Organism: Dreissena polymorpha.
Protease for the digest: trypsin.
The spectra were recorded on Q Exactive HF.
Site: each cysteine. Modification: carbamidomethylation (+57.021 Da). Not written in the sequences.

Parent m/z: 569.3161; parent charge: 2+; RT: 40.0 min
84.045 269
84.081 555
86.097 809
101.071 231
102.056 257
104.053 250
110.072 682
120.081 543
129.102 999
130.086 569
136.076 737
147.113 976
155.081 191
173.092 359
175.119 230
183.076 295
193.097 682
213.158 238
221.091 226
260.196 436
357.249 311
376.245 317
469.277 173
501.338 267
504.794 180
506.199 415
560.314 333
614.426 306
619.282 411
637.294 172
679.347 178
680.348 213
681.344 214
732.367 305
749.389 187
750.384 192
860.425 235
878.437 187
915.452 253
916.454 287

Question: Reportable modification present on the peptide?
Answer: No, none to report.

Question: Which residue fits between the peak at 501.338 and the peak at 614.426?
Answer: The spacing of 113.088 matches leucine or isoleucine (L/I), whose residue mass is 113.084.

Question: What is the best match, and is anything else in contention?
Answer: {"EAGEHLLQIK": "very high"}

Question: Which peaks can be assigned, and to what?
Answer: 147.113 y1, 260.196 y2, 501.338 y4, 614.426 y5, 376.245 y6^2+, 469.277 y8^2+, 504.794 y9^2+, 637.294 b6, 750.384 b7, 878.437 b8, 129.102 y1-H2O, 130.086 y1-NH3, 183.076 b2-H2O, 506.199 b5-H2O, 619.282 b6-H2O, 732.367 b7-H2O, 860.425 b8-H2O, 102.056 a1, 173.092 a2, 560.314 parent-H2O^2+, 84.045 imm E-H2O, 84.081 imm K-NH3, 86.097 imm L/I, 101.071 imm Q, 110.072 imm H